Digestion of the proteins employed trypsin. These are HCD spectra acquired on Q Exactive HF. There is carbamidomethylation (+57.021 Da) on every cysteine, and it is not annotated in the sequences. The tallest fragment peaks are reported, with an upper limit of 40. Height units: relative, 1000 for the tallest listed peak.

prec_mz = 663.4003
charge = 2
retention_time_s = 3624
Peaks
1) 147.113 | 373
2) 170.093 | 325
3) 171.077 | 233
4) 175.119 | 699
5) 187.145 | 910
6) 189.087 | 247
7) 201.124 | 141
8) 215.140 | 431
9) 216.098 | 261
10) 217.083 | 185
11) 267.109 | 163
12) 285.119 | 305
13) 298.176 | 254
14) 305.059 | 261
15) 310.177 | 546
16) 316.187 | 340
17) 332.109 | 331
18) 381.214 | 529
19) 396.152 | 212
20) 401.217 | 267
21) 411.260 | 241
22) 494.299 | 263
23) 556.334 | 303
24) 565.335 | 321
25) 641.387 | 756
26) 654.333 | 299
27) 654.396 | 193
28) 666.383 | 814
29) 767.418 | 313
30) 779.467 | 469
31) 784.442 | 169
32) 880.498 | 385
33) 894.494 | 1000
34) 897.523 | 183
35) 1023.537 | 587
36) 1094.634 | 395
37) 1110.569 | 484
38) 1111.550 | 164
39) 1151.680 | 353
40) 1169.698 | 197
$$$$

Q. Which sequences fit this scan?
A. TITILINRPER
ID confidence: near certain

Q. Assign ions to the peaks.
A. y1 = 175.119 | y3 = 401.217 | y6 = 784.442 | y7 = 897.523 | y9²⁺ = 556.334 | b2 = 215.140 | b3 = 316.187 | b10 = 1151.680 | y5-NH3 = 654.333 | y6-NH3 = 767.418 | y7-NH3 = 880.498 | y9-NH3 = 1094.634 | b3-H2O = 298.176 | b4-H2O = 411.260 | a2 = 187.145 | precursor-H2O²⁺ = 654.396
Looks chimeric with: GGTSEDITALAYK, charge 2, m/z 663.33; its peaks: y1 = 147.113 | b3 = 216.098 | y2 = 310.177 | y3 = 381.214 | y4 = 494.299 | y5 = 565.335 | y6 = 666.383 | y7 = 779.467 | y8 = 894.494 | y9 = 1023.537 | y10 = 1110.569